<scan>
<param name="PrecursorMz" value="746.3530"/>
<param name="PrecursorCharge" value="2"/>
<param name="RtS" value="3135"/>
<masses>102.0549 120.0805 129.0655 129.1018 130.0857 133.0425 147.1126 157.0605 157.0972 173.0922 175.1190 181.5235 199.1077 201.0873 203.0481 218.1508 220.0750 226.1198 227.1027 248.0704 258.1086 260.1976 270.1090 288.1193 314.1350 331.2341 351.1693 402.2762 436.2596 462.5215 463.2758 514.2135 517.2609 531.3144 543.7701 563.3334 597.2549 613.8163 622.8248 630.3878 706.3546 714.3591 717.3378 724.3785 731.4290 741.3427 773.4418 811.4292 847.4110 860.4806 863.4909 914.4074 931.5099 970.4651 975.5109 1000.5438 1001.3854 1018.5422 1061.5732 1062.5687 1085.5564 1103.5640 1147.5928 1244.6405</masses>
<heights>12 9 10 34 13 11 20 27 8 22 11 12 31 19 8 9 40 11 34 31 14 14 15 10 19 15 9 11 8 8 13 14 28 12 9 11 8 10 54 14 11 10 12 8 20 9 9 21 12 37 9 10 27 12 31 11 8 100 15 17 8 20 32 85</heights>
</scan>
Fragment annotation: 1018.5422 [y10], 1244.6405 [y12], 622.8248 [y12²⁺], 220.0750 [a2], 860.4806 [y8], 227.1027 [PE internal], 129.1018 [y1-H2O], 1147.5928 [y11], 199.1077 [PE-CO internal], 248.0704 [b2], 931.5099 [y9], 173.0922 [AE-CO internal], 731.4290 [y7], 147.1126 [y1], 201.0873 [AE internal], 314.1350 [SPE internal], 331.2341 [y3], 270.1090 [ESA-H2O internal], 514.2135 [PESAE internal], 630.3878 [y6], 260.1976 [y2], 130.0857 [y1-NH3], 102.0549 [immonium E], 531.3144 [y5], 402.2762 [y4], 133.0425 [a1], 1000.5438 [y10-H2O], 613.8163 [y12-H2O²⁺], 288.1193 [ESA internal]
Interpretation: C(cam)SPESAETVEAALK
Probability: 99%
Precursor mass error: -0.6 ppm | Intensity explained: 64% | Cleavages seen: 12 of 13 | Protein's organism: Toxoplasma gondii | Observed mass: 1490.691 Da

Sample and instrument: The biological material was derived from Toxoplasma gondii ME49. Conditions of this sample: strain: ME49; extract: in-gel tryptic digest. Proteolysis: trypsin. Spectra from Orbitrap Eclipse.